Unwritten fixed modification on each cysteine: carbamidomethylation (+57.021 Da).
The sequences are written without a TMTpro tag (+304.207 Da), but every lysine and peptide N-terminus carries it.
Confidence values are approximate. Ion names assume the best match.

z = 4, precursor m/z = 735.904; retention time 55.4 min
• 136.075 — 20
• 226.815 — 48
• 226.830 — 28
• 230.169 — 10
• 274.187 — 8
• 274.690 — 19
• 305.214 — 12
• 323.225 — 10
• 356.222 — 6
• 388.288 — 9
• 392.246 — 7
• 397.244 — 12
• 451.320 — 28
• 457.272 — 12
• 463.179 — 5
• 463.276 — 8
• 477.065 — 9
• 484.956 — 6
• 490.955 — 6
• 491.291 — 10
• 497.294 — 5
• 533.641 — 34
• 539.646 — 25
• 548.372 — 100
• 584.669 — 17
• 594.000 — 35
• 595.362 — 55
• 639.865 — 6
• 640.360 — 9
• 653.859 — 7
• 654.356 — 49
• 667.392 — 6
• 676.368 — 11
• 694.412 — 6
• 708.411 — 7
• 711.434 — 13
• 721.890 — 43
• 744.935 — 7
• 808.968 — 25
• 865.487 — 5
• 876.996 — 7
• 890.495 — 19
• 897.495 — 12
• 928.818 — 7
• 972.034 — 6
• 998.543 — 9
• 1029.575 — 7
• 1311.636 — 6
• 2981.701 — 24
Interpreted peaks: 548.372 y2, 595.362 b5^2, 594.000 b10^3, 451.320 y1, 539.646 b9^3, 808.968 b9^2, 136.075 immonium Y, 274.690 y2^2, 890.495 b10^2, 711.434 y3, 897.495 y5, 397.244 b5^3, 305.214 tag ion, 998.543 y6, 463.276 b7^3, 744.935 b8^2, 392.246 b1, 972.034 b11^2, 694.412 b7^2, 356.222 y3^2
Top hit: SHLKDPTTQYYTGEYPK, confident
Mods: only the fixed ones | Intensity explained: 51% | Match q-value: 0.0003

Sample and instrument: The digest was prepared with trypsin. Analysis was carried out on Orbitrap Fusion Lumos.